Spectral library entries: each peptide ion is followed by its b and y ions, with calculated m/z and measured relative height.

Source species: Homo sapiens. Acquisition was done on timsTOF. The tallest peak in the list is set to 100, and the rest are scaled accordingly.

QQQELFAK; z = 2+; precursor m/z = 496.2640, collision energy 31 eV
863.462 | 32.01 "y7"
774.378 | 25.71 "b6"
735.404 | 100.00 "y6"
627.310 | 20.00 "b5"
607.345 | 28.00 "y5"
514.226 | 24.00 "b4"
478.302 | 53.12 "y4"
365.218 | 57.13 "y3"

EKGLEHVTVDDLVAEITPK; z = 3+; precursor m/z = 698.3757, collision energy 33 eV
894.468 | 75.98 "b8"
874.957 | 52.00 "b16^2"
757.445 | 34.01 "y7"
700.388 | 100.00 "y13^2"
694.352 | 18.99 "b6"
668.841 | 79.98 "b12^2"
658.377 | 60.01 "y6"
587.340 | 79.00 "y5"
497.272 | 66.99 "b9^2"
345.213 | 77.00 "y3"

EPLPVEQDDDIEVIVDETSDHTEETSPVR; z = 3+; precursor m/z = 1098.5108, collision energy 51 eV
1479.685 | 52.44 "b13"
1380.617 | 63.72 "b12"
1251.574 | 66.11 "b11"
1251.062 | 100.00 "y22^2"
1023.463 | 56.45 "b9"
918.453 | 40.33 "y8"
536.308 | 55.66 "b5"
528.259 | 7.26 "y9^2"
340.187 | 56.45 "b3"

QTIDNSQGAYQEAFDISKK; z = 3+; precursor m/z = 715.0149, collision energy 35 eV
1356.679 | 6.82 "y12"
1228.621 | 25.00 "y10"
1078.480 | 18.18 "b10"
1065.557 | 35.61 "y9"
957.466 | 49.25 "y17^2"
937.499 | 88.66 "y8"
915.417 | 40.16 "b9"
900.924 | 62.89 "y16^2"
844.380 | 7.58 "b8"
843.410 | 54.55 "y15^2"
808.456 | 59.09 "y7"
786.389 | 35.61 "y14^2"
742.873 | 100.00 "y13^2"
737.419 | 90.16 "y6"
678.843 | 100.00 "y12^2"
659.299 | 49.25 "b6"
650.333 | 68.98 "y11^2"
614.814 | 40.91 "y10^2"
590.351 | 82.62 "y5"
533.282 | 62.89 "y9^2"
475.324 | 28.80 "y4"
469.253 | 22.73 "y8^2"
458.225 | 25.77 "b4"
362.240 | 40.16 "y3"

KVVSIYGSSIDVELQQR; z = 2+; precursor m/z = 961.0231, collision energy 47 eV
1394.691 | 10.68 "y12"
1231.628 | 27.17 "y11"
1087.574 | 100.00 "y9"
1000.542 | 81.54 "y8"
887.458 | 22.33 "y7"
834.472 | 96.09 "b8"
772.431 | 58.25 "y6"
747.440 | 57.28 "b7"
690.419 | 99.02 "b6"
673.363 | 60.21 "y5"
544.320 | 55.32 "y4"
527.355 | 99.02 "b5"
431.236 | 41.75 "y3"
414.271 | 40.77 "b4"

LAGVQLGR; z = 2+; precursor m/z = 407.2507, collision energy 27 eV
700.410 | 88.77 "y7"
629.373 | 96.24 "y6"
572.352 | 72.51 "y5"
473.283 | 100.00 "y4"
469.277 | 81.25 "b5"
345.224 | 82.52 "y3"
341.218 | 41.26 "b4"

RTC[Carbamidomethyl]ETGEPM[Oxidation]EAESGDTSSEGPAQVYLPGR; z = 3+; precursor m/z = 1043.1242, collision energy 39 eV
1400.090 | 75.98 "b26^2"
1212.482 | 40.99 "b23^2"
1186.621 | 48.00 "y11"
1057.579 | 56.01 "y10"
1000.557 | 24.00 "y9"
834.341 | 70.02 "b7"
747.795 | 75.00 "b13^2"
705.298 | 37.01 "b6"
704.409 | 47.00 "y6"
648.277 | 77.00 "b5"
605.341 | 9.00 "y5"
604.240 | 100.00 "b10^2"
529.293 | 79.00 "y10^2"
442.277 | 73.00 "y4"
329.193 | 56.98 "y3"

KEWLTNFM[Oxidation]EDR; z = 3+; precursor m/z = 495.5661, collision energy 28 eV
919.467 | 7.17 "b7"
772.399 | 29.05 "b6"
713.292 | 36.23 "y5"
658.356 | 16.60 "b5"
566.224 | 22.27 "y4"
557.308 | 44.90 "b4"
444.224 | 15.84 "b3"
419.188 | 100.00 "y3"
290.146 | 33.96 "y2"